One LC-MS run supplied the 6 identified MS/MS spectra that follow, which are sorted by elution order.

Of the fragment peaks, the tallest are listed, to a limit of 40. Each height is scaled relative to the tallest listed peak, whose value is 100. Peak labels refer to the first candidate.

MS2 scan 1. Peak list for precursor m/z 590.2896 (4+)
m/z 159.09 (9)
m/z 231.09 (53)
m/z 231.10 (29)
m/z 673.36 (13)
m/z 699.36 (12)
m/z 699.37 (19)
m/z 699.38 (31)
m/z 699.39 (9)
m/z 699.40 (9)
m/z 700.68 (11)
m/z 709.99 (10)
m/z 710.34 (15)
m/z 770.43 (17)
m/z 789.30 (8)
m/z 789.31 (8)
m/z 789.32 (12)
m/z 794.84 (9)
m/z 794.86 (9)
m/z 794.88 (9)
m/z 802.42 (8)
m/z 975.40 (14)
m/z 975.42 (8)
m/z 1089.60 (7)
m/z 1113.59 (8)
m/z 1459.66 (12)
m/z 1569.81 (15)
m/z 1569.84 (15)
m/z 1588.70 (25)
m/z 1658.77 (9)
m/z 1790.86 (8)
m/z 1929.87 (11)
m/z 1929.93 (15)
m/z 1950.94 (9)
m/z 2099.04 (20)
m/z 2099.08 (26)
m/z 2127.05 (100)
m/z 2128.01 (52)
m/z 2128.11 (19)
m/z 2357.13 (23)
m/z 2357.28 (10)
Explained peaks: y_2 +PD 231.09, y_7 699.38, y_8 +A 770.43, y_14 1569.81, b_6 789.31, b_7 +W 975.40, b_11 1459.66, b_12 +E 1588.70, b_12²⁺ 794.86, b_16 1929.87, b_18 +VV 2128.01, b_18³⁺ 709.99, imm(W) 159.09
Candidate: DWRDSEWIRSQEAGGRVVPD [90%]

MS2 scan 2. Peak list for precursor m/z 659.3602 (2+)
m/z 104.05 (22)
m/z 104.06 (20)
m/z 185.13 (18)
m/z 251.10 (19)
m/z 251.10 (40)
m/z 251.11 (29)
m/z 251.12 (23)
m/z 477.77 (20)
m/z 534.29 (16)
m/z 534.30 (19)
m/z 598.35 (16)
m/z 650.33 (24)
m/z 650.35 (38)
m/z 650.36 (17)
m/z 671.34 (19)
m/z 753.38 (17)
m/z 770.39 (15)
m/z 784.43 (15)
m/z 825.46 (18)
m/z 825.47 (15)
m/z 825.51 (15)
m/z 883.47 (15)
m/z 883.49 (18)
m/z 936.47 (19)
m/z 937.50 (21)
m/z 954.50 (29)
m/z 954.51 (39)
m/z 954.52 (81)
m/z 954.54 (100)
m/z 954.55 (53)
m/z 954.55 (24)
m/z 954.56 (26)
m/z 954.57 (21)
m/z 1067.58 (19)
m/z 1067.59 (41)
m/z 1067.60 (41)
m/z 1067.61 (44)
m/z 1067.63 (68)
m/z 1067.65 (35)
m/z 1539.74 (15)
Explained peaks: y_2 +MT 251.10, b_2 +IA 185.13, b_6 598.35, b_8 +NL 825.47, b_9 +E 954.52, b_9²⁺ 477.77, b_10 +I 1067.61, b_10²⁺ 534.30, b_9-NH3 937.50, p-H2O²⁺ 650.35, imm(M) 104.05
Candidate: IAVDKANLEIMT [90%]

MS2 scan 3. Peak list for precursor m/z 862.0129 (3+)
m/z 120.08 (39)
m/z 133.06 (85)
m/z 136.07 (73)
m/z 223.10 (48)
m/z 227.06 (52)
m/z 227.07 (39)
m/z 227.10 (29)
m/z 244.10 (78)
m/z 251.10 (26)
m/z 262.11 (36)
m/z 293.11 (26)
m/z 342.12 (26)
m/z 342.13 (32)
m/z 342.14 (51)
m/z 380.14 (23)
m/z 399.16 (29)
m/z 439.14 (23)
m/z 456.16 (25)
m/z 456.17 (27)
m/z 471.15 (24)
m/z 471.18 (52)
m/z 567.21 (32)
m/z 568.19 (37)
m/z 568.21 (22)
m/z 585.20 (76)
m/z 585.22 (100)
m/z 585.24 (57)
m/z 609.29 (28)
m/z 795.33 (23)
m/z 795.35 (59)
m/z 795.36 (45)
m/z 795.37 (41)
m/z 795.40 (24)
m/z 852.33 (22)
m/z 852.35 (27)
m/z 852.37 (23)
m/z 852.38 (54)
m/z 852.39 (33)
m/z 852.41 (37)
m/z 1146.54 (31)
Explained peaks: y_1 +N 133.06, y_2 +E 262.11, b_4 456.17, b_5 +E 585.22, b_7 +PL 795.35, b_8 +G 852.37, y_2-H2O 244.10, b_4-NH3 439.14, b_5-H2O 567.21, b_5-NH3 568.19, int. PED 342.13, int. ESY 380.14, int. GPED 399.16, int. PEDE 471.18, int. PLGPED 609.29, imm(F) 120.08, imm(Y) 136.07
Candidate: NPEDEPLGPEDEDSFSNAESYEN [90%]

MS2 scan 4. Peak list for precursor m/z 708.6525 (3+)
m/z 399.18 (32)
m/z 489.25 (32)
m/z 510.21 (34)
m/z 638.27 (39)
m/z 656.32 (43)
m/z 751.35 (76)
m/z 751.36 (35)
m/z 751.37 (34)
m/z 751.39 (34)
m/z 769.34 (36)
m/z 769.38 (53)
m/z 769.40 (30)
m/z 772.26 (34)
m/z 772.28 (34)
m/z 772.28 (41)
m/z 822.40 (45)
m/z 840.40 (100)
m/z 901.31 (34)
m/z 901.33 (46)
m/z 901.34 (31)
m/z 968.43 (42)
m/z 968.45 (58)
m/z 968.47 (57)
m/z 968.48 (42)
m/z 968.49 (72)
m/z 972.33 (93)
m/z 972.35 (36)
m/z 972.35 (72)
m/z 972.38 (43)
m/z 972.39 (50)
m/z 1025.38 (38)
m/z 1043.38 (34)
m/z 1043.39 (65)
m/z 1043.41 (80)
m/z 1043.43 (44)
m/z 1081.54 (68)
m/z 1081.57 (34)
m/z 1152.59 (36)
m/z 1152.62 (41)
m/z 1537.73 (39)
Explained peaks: y_6 772.28, y_7 +E 901.31, y_8 +A 972.35, y_9 +A 1043.39, b_4 399.18, b_7 +EQL 769.38, b_8 +A 840.40, b_9 +Q 968.47, b_10 +I 1081.54, b_11 +A 1152.59, y_9-H2O 1025.38, b_5-H2O 510.21, b_6-H2O 638.27, b_7-H2O 751.36, b_8-H2O 822.40
Candidate: EPTAEQLAQIAAENEEDEH [90%]

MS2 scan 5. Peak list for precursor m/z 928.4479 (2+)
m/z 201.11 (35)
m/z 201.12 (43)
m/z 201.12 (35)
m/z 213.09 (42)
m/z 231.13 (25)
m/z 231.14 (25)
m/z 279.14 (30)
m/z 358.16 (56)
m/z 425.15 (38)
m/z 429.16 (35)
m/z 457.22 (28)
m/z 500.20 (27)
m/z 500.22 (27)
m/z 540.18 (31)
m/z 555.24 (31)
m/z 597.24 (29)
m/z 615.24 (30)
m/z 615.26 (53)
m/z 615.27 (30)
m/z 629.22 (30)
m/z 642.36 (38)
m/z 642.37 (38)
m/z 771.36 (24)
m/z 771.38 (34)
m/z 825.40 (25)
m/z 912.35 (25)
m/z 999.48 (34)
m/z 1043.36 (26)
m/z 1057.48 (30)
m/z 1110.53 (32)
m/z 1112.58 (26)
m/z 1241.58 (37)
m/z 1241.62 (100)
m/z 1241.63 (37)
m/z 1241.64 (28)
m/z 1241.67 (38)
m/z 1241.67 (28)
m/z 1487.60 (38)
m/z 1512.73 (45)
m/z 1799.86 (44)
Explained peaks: y_6 615.26, b_3 +DLE 358.16, b_9 999.48, b_10 +I 1112.58, b_11 +E 1241.62, y_5-H2O 500.20, y_6-H2O 597.24, b_7-H2O 825.40, a_2 201.12, int. PDTD 429.16
Candidate: DLEIDKEGVIEPDTDAP [90%]

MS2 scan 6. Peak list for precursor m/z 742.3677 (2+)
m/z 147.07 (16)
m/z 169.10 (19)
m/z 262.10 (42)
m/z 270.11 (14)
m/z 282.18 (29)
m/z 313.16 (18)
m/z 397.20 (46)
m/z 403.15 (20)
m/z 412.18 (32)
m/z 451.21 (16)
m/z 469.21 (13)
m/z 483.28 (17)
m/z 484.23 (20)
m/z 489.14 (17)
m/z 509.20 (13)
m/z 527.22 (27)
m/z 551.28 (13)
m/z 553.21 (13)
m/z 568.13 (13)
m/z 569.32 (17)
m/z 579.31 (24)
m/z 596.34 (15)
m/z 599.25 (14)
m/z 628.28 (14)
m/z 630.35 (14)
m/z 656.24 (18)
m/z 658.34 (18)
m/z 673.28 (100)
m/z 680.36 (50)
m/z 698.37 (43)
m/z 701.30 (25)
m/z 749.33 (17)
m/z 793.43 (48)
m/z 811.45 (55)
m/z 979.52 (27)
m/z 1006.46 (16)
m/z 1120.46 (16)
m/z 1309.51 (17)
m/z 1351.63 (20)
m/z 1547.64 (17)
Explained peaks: y_1 +Q 147.07, y_2 +D 262.10, y_6 673.28, b_3 +IPA 282.18, b_8 811.45, b_10 +PA 979.52, y_6-NH3 656.24, b_6-H2O 579.31, b_8-H2O 793.43, int. PALD 397.20, int. PANE 412.18, int. PALDS 484.23
Candidate: IPALDSLTPANEDQ [85%]

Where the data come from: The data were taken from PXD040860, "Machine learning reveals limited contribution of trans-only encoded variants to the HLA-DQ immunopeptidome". Source species: Homo sapiens. The sample: run type: fraction series; strain: IHW09031; material: HLA-homozygous B lymphoblastoid cells; medium: RPMI with 15% fetal bovine serum and sodium pyruvate; extract: HLA-DQ-bound peptides (SPVL3 antibody affinity eluate); fraction: RP-HPLC fraction 21. The peptides were measured without protease digestion. The peptides were measured on TripleTOF 5600.